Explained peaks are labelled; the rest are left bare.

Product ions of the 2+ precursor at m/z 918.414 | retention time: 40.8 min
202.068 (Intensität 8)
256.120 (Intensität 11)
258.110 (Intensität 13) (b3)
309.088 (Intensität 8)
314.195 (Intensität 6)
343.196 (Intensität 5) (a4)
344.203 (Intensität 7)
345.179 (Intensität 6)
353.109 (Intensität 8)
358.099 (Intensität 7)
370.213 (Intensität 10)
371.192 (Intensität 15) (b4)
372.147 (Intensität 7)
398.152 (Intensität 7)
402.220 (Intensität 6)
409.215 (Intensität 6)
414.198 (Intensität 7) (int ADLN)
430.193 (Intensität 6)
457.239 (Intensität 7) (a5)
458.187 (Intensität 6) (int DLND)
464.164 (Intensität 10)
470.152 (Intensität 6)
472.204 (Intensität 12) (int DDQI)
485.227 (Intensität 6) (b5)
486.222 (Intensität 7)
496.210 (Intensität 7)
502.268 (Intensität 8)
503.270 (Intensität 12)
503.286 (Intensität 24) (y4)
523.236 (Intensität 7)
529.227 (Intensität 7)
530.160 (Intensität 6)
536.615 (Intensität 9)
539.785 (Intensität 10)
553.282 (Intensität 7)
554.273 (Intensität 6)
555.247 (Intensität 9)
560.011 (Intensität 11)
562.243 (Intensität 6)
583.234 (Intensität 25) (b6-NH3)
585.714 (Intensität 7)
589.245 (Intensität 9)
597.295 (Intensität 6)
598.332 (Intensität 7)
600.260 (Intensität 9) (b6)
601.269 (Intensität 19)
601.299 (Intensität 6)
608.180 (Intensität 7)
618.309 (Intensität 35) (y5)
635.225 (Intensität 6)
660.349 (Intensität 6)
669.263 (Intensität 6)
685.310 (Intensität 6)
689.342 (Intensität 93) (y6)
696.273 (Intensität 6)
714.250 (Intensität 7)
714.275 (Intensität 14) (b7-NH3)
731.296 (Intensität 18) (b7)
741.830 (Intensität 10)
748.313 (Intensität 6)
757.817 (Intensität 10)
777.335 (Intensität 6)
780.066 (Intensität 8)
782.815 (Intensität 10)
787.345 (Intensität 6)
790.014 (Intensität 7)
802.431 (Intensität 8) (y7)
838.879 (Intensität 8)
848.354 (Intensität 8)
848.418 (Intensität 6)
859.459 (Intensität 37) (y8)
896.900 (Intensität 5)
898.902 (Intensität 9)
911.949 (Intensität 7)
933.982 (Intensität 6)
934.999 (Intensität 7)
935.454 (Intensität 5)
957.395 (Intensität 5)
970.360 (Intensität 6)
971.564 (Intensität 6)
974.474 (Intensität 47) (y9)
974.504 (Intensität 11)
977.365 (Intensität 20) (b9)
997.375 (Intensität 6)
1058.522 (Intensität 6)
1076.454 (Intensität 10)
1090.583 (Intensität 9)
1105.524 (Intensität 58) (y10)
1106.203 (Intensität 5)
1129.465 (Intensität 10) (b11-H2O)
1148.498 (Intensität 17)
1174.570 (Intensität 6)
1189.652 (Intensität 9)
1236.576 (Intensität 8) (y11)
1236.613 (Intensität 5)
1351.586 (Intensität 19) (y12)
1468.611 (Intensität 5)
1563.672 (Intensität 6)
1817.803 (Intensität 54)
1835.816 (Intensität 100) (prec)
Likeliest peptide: AADLNDMMDGLADDQIK [very strong]
Modified residues: none; Elemental formula: C74H122N20O30S2; Bonds covered: 11 of 16; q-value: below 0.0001; Protein's organism: Brucella abortus; Residues the ladder does not order: A1-D3, D14-K17

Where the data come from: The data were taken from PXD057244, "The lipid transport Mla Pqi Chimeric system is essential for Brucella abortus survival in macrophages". Sample: Brucella abortus. The study characterises Mpc, a lipid transport complex with homology to the Mla and Pqi systems, in Brucella abortus, looking at its roles in envelope stress tolerance, macrophage survival and outer membrane vesicle lipid composition. This proteomics dataset is a Strep-tag pull-down of MpcA from a strain carrying chromosomal MpcA-StrepTag, used to identify its interaction partners. The sample: material: cell lysate; extract: Strep-tag affinity pull-down of MpcA (MagStrep XT beads). Digestion protease: trypsin. The spectra were recorded on timsTOF Pro.